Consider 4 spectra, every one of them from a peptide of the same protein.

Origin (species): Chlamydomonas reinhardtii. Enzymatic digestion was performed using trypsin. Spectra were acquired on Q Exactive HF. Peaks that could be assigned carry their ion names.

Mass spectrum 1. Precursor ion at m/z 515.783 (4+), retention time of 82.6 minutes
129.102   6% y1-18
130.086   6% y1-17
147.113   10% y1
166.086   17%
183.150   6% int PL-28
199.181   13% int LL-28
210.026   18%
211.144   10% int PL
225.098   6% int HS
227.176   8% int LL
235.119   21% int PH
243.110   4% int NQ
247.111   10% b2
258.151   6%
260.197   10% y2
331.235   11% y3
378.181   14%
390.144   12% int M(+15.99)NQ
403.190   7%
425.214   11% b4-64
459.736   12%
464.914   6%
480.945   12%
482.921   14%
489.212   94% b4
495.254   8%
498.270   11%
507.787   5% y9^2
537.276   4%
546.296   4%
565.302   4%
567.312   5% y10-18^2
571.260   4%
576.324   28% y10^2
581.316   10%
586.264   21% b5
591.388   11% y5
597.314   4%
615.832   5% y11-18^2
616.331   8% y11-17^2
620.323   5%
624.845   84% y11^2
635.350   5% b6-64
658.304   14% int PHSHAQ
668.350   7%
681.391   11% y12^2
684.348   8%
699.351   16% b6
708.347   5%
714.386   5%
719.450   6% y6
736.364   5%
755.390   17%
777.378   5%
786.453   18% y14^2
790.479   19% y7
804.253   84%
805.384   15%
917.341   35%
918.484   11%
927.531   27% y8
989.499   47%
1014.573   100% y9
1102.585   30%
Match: VM(+15.99)NQPLLPHSHAQFLALK
Confidence: almost certain
Could also be: n/a

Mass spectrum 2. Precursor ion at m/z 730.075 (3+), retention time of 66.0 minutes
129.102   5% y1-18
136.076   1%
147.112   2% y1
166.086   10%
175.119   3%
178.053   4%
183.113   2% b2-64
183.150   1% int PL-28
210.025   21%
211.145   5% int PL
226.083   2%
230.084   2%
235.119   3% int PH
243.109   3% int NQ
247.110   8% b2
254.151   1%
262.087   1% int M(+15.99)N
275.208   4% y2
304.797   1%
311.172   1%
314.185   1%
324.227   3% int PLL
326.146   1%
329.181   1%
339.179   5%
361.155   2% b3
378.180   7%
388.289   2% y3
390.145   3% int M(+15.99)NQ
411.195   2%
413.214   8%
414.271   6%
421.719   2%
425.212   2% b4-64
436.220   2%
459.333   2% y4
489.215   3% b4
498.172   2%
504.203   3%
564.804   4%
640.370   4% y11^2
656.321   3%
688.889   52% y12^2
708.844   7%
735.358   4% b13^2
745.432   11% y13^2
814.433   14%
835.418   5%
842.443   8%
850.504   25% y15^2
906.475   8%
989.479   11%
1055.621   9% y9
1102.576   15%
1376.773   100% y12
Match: VM(+15.99)NQPLLPHSHAQFLALKK
Confidence: almost certain
Could also be: n/a

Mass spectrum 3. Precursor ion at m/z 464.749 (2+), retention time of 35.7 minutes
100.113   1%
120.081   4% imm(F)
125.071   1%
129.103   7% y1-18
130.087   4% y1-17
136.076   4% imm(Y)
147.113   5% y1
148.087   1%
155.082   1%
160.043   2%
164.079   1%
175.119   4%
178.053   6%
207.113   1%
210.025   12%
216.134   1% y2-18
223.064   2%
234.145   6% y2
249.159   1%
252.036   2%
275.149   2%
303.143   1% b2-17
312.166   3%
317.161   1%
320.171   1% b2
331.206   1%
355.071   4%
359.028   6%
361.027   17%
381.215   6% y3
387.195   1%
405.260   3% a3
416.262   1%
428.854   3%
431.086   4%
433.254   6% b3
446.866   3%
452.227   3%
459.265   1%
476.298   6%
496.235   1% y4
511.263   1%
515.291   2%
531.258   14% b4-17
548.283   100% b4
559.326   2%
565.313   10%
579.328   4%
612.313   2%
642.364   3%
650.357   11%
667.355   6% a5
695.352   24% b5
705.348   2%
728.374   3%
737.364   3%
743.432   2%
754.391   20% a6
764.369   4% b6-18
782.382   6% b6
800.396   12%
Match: RYIDFSK
Confidence: almost certain
Could also be: n/a

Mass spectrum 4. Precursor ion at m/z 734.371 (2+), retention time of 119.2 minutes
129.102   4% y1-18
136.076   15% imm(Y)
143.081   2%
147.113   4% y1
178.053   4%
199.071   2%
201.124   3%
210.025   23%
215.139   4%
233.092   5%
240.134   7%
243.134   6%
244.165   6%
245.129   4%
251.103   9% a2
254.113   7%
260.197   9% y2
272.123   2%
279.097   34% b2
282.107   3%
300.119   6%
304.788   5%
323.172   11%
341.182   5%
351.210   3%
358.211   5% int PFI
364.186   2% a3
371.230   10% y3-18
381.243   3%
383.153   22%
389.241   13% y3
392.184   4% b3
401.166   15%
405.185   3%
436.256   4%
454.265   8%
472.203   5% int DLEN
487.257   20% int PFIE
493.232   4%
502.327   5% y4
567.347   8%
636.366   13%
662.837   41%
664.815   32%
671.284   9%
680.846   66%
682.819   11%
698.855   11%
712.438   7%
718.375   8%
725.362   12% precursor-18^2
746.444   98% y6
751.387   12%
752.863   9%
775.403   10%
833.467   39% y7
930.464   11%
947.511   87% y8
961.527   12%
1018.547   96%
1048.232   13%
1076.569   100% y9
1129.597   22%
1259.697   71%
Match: YDLENSPFIELK
Confidence: almost certain
Could also be: n/a

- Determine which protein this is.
  Phospholipid/glycerol acyltransferase domain-containing protein (CHLRE_05g248150v5, A0A2K3DS05).

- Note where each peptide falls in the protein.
  YDLENSPFIELK (18-29), VMNQPLLPHSHAQFLALK (318-335), VMNQPLLPHSHAQFLALKK (318-336), RYIDFSK (359-365).

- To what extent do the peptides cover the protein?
  They account for 38 of the protein's 370 residues (10%).